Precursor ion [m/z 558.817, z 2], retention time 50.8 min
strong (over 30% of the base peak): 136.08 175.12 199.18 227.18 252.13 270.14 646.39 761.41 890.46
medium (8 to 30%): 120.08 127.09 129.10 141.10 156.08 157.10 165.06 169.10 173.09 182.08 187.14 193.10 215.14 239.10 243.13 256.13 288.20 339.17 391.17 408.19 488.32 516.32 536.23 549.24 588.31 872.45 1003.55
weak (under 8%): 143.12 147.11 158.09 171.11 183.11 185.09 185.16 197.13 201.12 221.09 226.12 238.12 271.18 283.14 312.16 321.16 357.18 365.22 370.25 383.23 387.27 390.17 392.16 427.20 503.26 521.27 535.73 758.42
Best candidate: LLEDSATVIR
Confidence in the match: very strong
Modifications: none | Calculated monoisotopic mass: 1115.6186 Da | Cleavages seen: 8 of 9 | Source protein: Ubiquitin carboxyl-terminal hydrolase (PTSG_11886, F2U2G0) | Position in protein: 202-211 | Neutral mass: 1115.619 Da | Order not fixed by the main ion series: S5-A6
Annotation: a2 at 199.18 | y8 at 890.46 | y7 at 761.41 | y6 at 646.39 | y1 at 175.12 | b2 at 227.18 | internal LE-CO at 215.14 | y8-H2O at 872.45 | y9 at 1003.55 | y4 at 488.32 | internal LE at 243.13 | internal AT at 173.09 | y2 at 288.20 | y2-NH3 at 271.18 | y1-NH3 at 158.09 | internal TV-H2O at 183.11 | y3 at 387.27 | internal TV at 201.12 | y3-NH3 at 370.25

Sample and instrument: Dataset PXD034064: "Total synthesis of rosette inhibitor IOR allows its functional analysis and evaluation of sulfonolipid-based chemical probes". The protein sample was treated with trypsin for digestion.